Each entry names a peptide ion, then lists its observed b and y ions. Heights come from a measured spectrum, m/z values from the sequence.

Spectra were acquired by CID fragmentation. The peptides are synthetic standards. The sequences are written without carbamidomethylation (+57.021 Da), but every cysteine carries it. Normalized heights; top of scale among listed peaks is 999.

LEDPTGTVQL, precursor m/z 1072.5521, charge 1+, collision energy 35
peak 358.161 12 = b3; peak 359.229 7 = y3; peak 455.214 4 = b4; peak 460.277 4 = y4; peak 517.298 21 = y5; peak 556.261 21 = b5
peak 613.283 36 = b6; peak 618.346 13 = y6; peak 714.330 238 = b7; peak 715.398 349 = y7; peak 813.399 999 = b8; peak 830.425 263 = y8
peak 941.457 526 = b9; peak 959.468 15 = y9

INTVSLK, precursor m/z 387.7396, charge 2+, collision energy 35
peak 147.113 20 = y1; peak 228.134 316 = b2; peak 260.197 10 = y2; peak 274.176 4 = y5(2+); peak 329.182 66 = b3; peak 331.198 7 = y6(2+)
peak 347.229 105 = y3; peak 428.250 10 = b4; peak 446.297 111 = y4; peak 515.282 3 = b5; peak 547.345 999 = y5; peak 628.366 8 = b6
peak 661.388 334 = y6

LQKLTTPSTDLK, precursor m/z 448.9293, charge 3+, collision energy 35
peak 147.113 27 = y1; peak 188.116 1 = y3(2+); peak 242.150 182 = b2; peak 242.168 182 = b4(2+); peak 260.197 704 = y2; peak 282.155 4 = y5(2+)
peak 292.692 18 = b5(2+); peak 330.682 999 = y6(2+); peak 343.216 292 = b6(2+); peak 370.245 25 = b3; peak 375.224 7 = y3; peak 381.206 94 = y7(2+)
peak 391.742 16 = b7(2+); peak 435.258 28 = b8(2+); peak 476.271 38 = y4; peak 483.329 23 = b4; peak 485.782 9 = b9(2+); peak 488.271 2 = y9(2+)
peak 543.295 891 = b10(2+); peak 552.319 409 = y10(2+); peak 563.304 101 = y5; peak 584.377 113 = b5; peak 599.838 19 = b11(2+); peak 616.348 153 = y11(2+)
peak 660.356 656 = y6; peak 685.424 407 = b6; peak 761.404 25 = y7; peak 782.477 3 = b7; peak 862.452 4 = y8; peak 869.509 2 = b8
peak 970.557 1 = b9; peak 975.536 6 = y9; peak 1085.584 1 = b10

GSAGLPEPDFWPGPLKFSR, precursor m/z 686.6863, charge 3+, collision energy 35
peak 205.113 1 = y3(2+); peak 216.098 2 = b3; peak 262.151 1 = y2; peak 269.161 1 = y4(2+); peak 273.119 10 = b4; peak 374.229 1 = y6(2+)
peak 386.203 176 = b5; peak 409.219 2 = y3; peak 451.266 6 = y8(2+); peak 483.256 4 = b6; peak 537.314 1 = y4; peak 544.306 4 = y9(2+)
peak 612.299 7 = b7; peak 617.840 8 = y10(2+); peak 650.398 1 = y5; peak 675.354 32 = y11(2+); peak 709.352 1 = b8; peak 723.880 65 = y12(2+)
peak 788.401 16 = y13(2+); peak 804.473 2 = y7; peak 824.378 1 = b9; peak 825.420 1 = b16(2+); peak 836.928 999 = y14(2+); peak 893.470 41 = y15(2+)
peak 898.954 1 = b17(2+); peak 901.525 6 = y8; peak 921.981 85 = y16(2+); peak 942.470 1 = b18(2+); peak 957.499 21 = y17(2+); peak 971.447 1 = b10
peak 1087.605 1 = y9; peak 1157.526 1 = b11; peak 1234.673 2 = y10; peak 1311.600 1 = b13

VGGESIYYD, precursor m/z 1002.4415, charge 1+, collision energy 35
peak 297.108 12 = y2; peak 343.161 104 = b4; peak 430.193 84 = b5; peak 460.171 81 = y3; peak 543.277 314 = b6; peak 573.255 79 = y4
peak 660.288 167 = y5; peak 706.341 623 = b7; peak 789.330 38 = y6; peak 846.352 125 = y7; peak 869.404 999 = b8; peak 903.373 37 = y8

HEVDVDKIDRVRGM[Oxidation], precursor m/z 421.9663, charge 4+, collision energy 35
peak 134.058 1 = b2(2+); peak 166.053 53 = y1; peak 183.592 25 = b3(2+); peak 190.092 2 = y3(2+); peak 212.120 3 = y5(3+); peak 223.075 11 = y2
peak 239.626 25 = y4(2+); peak 241.106 7 = b4(2+); peak 250.462 16 = y6(3+); peak 267.109 184 = b2; peak 275.136 1 = b7(3+); peak 288.157 8 = y7(3+)
peak 290.640 5 = b5(2+); peak 317.676 204 = y5(2+); peak 348.153 86 = b6(2+); peak 351.173 31 = b9(3+); peak 366.177 96 = b3; peak 369.198 104 = y9(3+)
peak 379.176 24 = y3; peak 431.732 286 = y7(2+); peak 436.230 12 = b11(3+); peak 468.743 26 = b8(2+); peak 473.586 51 = y12(3+); peak 478.244 35 = y4
peak 481.204 999 = b4; peak 488.264 20 = b12(3+); peak 495.779 459 = y8(2+); peak 507.271 55 = b13(3+); peak 516.600 153 = y13(3+); peak 526.256 103 = b9(2+)
peak 553.293 720 = y9(2+); peak 580.273 116 = b5; peak 602.827 76 = y10(2+); peak 604.307 20 = b10(2+); peak 634.345 18 = y5; peak 653.841 1 = b11(2+)
peak 660.340 84 = y11(2+); peak 695.299 155 = b6; peak 749.372 1 = y6; peak 823.394 6 = b7; peak 1051.505 1 = b9

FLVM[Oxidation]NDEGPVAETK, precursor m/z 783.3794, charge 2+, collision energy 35
peak 248.160 148 = y2; peak 261.160 177 = b2; peak 351.195 29 = y7(2+); peak 360.228 196 = b3; peak 377.203 225 = y3; peak 448.240 522 = y4
peak 473.230 36 = y9(2+); peak 507.264 156 = b4; peak 530.251 22 = y10(2+); peak 547.309 51 = y5; peak 603.769 298 = y11(2+); peak 621.307 173 = b5
peak 644.361 735 = y6; peak 653.303 999 = y12(2+); peak 701.383 827 = y7; peak 709.845 165 = y13(2+); peak 736.333 252 = b6; peak 830.425 536 = y8
peak 865.376 167 = b7; peak 922.398 96 = b8; peak 945.452 284 = y9; peak 1019.450 45 = b9; peak 1059.495 739 = y10; peak 1118.519 376 = b10
peak 1189.556 251 = b11; peak 1206.531 729 = y11; peak 1305.599 220 = y12; peak 1318.598 248 = b12; peak 1418.683 26 = y13; peak 1419.646 96 = b13